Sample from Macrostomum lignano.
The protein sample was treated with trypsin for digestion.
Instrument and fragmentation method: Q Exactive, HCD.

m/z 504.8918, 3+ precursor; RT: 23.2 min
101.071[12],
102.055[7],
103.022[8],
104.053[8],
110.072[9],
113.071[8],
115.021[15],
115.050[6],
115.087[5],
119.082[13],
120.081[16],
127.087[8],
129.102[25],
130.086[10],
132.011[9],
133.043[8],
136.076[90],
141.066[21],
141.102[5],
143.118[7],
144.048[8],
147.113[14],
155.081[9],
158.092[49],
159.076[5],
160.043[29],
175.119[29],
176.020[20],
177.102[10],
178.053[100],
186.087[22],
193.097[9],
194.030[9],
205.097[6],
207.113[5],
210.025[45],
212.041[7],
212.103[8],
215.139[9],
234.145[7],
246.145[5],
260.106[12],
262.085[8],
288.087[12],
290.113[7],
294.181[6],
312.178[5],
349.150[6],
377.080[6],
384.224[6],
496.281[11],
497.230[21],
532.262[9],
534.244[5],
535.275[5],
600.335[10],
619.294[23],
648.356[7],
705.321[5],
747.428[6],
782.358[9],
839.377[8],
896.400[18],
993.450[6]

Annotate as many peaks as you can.
  110.072 imm(H)
  136.076 imm(Y)
  158.092 a(2)
  175.119 y(1)
  186.087 b(2)
  212.103 int. GGP
  312.178 y(2)
  349.150 b(3)
  497.230 y(9)^2
  532.262 y(4)
  619.294 y(5)
  782.358 y(6)
  839.377 y(7)
  896.400 y(8)
  993.450 y(9)

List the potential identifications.
NAYGGGPGGYSGYHR
Confidence in the match: near certain, 99%

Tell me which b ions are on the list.
b2 and b3.

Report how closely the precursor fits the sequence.
Referenced to the computed m/z of 504.8920, the error is -0.4 ppm.

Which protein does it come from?
Sm domain-containing protein (BOX15_Mlig003684g1, A0A267EZA0), residues 291 to 305.